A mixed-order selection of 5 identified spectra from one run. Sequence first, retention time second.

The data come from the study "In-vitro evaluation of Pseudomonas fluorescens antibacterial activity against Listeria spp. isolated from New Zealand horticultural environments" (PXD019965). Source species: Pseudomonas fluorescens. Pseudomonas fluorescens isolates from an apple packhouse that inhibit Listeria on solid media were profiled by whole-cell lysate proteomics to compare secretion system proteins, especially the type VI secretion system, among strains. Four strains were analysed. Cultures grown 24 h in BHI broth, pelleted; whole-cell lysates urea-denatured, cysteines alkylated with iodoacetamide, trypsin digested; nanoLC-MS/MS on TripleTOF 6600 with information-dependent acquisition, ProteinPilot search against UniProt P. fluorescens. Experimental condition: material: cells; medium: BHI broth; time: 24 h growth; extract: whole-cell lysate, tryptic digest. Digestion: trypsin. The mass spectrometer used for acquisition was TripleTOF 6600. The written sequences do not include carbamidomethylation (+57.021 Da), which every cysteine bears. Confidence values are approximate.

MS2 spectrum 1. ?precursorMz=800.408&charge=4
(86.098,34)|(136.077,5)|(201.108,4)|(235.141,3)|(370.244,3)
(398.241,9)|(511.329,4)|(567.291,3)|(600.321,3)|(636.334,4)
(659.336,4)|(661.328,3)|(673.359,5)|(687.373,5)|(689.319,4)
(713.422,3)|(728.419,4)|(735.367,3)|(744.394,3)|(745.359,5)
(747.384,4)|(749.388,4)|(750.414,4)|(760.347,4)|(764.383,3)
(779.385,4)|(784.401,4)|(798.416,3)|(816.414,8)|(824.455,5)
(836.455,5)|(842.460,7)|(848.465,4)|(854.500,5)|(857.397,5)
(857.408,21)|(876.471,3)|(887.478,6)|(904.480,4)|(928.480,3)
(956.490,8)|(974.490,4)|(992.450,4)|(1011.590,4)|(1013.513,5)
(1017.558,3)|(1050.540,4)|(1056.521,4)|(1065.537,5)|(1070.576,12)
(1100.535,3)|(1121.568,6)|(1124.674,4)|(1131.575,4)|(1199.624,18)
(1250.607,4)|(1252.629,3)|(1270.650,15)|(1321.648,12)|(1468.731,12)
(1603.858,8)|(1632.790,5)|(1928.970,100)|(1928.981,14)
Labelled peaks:
m/z 750.414: y6
m/z 887.478: y7 +H
m/z 1050.540: y8 +Y
m/z 1121.568: y9 +A
m/z 1250.607: y10 +E
m/z 1321.648: y11 +A
m/z 661.328: y11++
m/z 1928.970: y16
m/z 398.241: b5
m/z 511.329: b6 +I
m/z 713.422: b8 +TT
m/z 842.460: b9 +E
m/z 1070.576: b11 +ID
m/z 1199.624: b12 +E
m/z 1270.650: b13 +A
m/z 1468.731: b15 +PT
m/z 857.408: y14-NH3++
m/z 1056.521: y18-NH3++
m/z 824.455: b9-H2O
m/z 1252.629: b13-H2O
m/z 370.244: a5
m/z 86.098: immonium L/I
m/z 136.077: immonium Y
Proposed sequence: AGLGVITTEIDEAPTVYFAEAYHQQYLAK (confident, 98%)
RT (min): 102.8

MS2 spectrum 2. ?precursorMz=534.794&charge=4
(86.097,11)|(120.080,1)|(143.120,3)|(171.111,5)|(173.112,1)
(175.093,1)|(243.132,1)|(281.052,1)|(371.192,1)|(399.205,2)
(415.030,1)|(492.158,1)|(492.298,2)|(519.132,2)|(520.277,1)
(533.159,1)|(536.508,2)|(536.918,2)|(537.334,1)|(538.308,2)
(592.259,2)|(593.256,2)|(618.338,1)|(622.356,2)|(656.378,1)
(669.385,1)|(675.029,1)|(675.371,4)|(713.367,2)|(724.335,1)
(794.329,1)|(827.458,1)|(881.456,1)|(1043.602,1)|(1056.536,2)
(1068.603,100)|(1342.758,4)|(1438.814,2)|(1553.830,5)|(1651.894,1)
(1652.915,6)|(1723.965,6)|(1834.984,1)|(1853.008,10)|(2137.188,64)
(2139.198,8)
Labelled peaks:
m/z 399.205: y3 +HSR
m/z 713.367: y6 +NSL
m/z 1056.536: y9 +TEL
m/z 1438.814: y12 +LLR
m/z 1553.830: y13 +D
m/z 1652.915: y14 +V
m/z 1723.965: y15 +A
m/z 1853.008: y16 +E
m/z 618.338: y16+++
m/z 675.029: y18+++ +GI
m/z 171.111: b2 +IG
m/z 1834.984: y16-H2O
m/z 143.120: a2
m/z 371.192: GIEA internal
m/z 86.097: immonium L/I
Proposed sequence: IGIEAVDLLRTELNSLHSR (fairly confident, 90%)
RT (min): 99.5

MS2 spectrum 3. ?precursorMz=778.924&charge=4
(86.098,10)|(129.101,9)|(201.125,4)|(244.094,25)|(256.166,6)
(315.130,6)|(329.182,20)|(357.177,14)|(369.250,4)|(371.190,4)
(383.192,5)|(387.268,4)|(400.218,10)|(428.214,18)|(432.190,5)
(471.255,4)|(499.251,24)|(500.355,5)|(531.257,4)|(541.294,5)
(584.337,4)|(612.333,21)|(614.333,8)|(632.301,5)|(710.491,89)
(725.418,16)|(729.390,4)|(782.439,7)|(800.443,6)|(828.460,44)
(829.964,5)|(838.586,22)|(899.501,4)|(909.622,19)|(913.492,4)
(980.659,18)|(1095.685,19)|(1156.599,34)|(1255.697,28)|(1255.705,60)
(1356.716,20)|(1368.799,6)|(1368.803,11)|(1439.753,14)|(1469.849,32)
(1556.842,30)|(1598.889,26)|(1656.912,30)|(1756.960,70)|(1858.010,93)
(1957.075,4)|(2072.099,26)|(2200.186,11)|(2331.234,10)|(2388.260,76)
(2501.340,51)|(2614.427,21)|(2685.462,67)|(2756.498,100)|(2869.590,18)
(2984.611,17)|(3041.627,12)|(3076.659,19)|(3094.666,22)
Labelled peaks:
m/z 387.268: y3 +LVR
m/z 500.355: y4 +I
m/z 710.491: y6 +PI
m/z 838.586: y7 +K
m/z 909.622: y8 +A
m/z 980.659: y9 +A
m/z 1095.685: y10 +D
m/z 1368.803: y12 +LC
m/z 1469.849: y13 +T
m/z 1598.889: y14 +E
m/z 828.460: y15++ +G
m/z 1756.960: y16 +T
m/z 1858.010: y17 +T
m/z 1957.075: y18 +V
m/z 2072.099: y19 +D
m/z 2200.186: y20 +K
m/z 2331.234: y21 +M
m/z 2388.260: y22 +G
m/z 2501.340: y23 +I
m/z 2614.427: y24 +L
m/z 2685.462: y25 +A
m/z 2756.498: y26 +A
m/z 2869.590: y27 +I
m/z 2984.611: y28 +D
m/z 3041.627: y29 +G
m/z 244.094: b3 +AGD
m/z 357.177: b4 +I
m/z 428.214: b5 +A
m/z 499.251: b6 +A
m/z 612.333: b7 +L
m/z 725.418: b8 +I
m/z 782.439: b9 +G
m/z 1156.599: b12 +MKD
m/z 1356.716: b14 +VT
m/z 729.390: b15++ +T
m/z 1439.753: b15-H2O
m/z 329.182: a4
m/z 400.218: a5
m/z 471.255: a6
m/z 584.337: a7
m/z 1556.842: parent++
m/z 201.125: VT internal
m/z 256.166: IAA internal
m/z 369.250: IAAL internal
m/z 371.190: DIAA internal
m/z 432.190: GMKD internal
m/z 86.098: immonium L/I
Proposed sequence: AGDIAALIGMKDVTTGETLCDAAKPIILVR (confident, 99%)
RT (min): 97.9

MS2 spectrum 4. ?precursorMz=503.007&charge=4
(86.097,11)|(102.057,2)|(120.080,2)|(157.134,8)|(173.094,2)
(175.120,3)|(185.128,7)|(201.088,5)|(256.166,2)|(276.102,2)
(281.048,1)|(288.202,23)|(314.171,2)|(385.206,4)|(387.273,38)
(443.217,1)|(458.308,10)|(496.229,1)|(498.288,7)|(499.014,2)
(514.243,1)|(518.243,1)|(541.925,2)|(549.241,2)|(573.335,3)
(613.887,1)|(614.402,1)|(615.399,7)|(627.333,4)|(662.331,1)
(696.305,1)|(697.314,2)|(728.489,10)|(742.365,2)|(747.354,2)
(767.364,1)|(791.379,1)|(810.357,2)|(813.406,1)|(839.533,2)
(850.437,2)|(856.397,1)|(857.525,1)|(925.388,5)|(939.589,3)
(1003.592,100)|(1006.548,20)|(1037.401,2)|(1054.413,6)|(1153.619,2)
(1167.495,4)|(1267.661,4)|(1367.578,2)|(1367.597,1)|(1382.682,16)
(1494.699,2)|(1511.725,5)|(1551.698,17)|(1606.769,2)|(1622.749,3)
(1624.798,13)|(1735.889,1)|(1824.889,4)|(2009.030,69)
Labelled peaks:
m/z 175.120: y1 +R
m/z 288.202: y2 +I
m/z 387.273: y3 +V
m/z 458.308: y4 +A
m/z 573.335: y5 +D
m/z 850.437: y7 +YN
m/z 1006.548: y8 +R
m/z 1153.619: y9 +F
m/z 1267.661: y10 +N
m/z 1382.682: y11 +D
m/z 1511.725: y12 +E
m/z 1624.798: y13 +L
m/z 1824.889: y15 +AE
m/z 185.128: b2 +AL
m/z 256.166: b3 +A
m/z 385.206: b4 +E
m/z 498.288: b5 +L
m/z 627.333: b6 +E
m/z 742.365: b7 +D
m/z 856.397: b8 +N
m/z 1551.698: b13
m/z 1622.749: b14 +A
m/z 1494.699: y12-NH3
m/z 747.354: y12-H2O++
m/z 1606.769: y13-H2O
m/z 767.364: b13-H2O++
m/z 157.134: a2
m/z 173.094: AE-CO internal
m/z 201.088: AE internal
m/z 314.171: LAE internal
m/z 443.217: AELE internal
m/z 549.241: RYND internal
m/z 86.097: immonium L/I
m/z 102.057: immonium E
m/z 120.080: immonium F
Proposed sequence: ALAELEDNFRYNDAVIR (confident, 99%)
RT (min): 76.4

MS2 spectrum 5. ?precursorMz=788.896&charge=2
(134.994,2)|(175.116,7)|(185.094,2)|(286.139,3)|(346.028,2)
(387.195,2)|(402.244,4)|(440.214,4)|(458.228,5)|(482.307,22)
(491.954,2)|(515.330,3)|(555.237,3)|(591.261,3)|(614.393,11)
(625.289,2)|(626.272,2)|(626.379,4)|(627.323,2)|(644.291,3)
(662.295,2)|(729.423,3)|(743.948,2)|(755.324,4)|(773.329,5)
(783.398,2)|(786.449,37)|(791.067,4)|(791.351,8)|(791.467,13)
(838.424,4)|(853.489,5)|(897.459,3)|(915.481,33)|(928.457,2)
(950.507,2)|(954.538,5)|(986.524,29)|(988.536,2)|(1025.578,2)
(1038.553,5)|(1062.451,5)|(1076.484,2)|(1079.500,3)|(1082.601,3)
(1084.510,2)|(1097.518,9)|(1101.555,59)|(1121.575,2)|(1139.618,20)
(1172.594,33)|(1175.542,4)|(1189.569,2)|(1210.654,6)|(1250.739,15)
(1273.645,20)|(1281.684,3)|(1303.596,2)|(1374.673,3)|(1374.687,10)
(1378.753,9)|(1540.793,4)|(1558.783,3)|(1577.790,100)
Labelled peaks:
m/z 175.116: y1 +R
m/z 402.244: y3 +QV
m/z 515.330: y4 +L
m/z 614.393: y5 +V
m/z 729.423: y6 +D
m/z 786.449: y7 +G
m/z 915.481: y8 +E
m/z 986.524: y9 +A
m/z 1101.555: y10 +D
m/z 1172.594: y11 +A
m/z 1273.645: y12 +T
m/z 1374.687: y13 +T
m/z 591.261: b6
m/z 662.295: b7 +A
m/z 791.351: b8 +E
m/z 1062.451: b11 +GDV
m/z 1175.542: b12 +L
m/z 1303.596: b13 +Q
m/z 1084.510: y10-NH3
m/z 185.094: b2-H2O
m/z 286.139: b3-H2O
m/z 387.195: b4-H2O
m/z 458.228: b5-H2O
m/z 644.291: b7-H2O
m/z 773.329: b8-H2O
Proposed sequence: TTTTADAEGDVLQVR (confident, 99%)
RT (min): 56.4